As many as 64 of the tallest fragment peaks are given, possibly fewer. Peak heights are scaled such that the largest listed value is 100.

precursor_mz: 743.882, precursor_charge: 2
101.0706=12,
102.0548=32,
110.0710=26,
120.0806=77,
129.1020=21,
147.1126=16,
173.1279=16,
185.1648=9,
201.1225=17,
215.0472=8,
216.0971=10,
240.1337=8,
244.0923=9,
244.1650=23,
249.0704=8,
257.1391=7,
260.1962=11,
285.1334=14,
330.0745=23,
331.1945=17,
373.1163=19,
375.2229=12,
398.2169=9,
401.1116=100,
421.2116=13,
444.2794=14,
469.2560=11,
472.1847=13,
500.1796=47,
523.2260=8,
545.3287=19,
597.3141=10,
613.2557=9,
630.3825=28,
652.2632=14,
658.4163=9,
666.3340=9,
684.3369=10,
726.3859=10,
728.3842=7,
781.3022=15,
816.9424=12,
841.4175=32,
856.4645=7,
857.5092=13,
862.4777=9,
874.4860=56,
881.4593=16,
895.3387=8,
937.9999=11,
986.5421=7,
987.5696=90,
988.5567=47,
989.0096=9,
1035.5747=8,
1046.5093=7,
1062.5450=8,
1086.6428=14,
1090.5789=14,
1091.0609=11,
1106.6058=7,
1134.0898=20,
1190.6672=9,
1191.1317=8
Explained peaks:
147.1126 y1
260.1962 y2
375.2229 y3
545.3287 y5
658.4163 y6
874.4860 y8
987.5696 y9
1086.6428 y10
215.0472 b2
330.0745 b3
401.1116 b4
500.1796 b5
129.1020 y1-H2O
373.1163 a4
472.1847 a5
102.0548 imm(E)
Plausible peptides:
  C(+39.99)ADAVIESLGLDIK | 75%
  anything else | 25%

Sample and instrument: The proteins underwent trypsin digestion. Mass spectrometer: Orbitrap Exploris 480. Fragmentation method: HCD.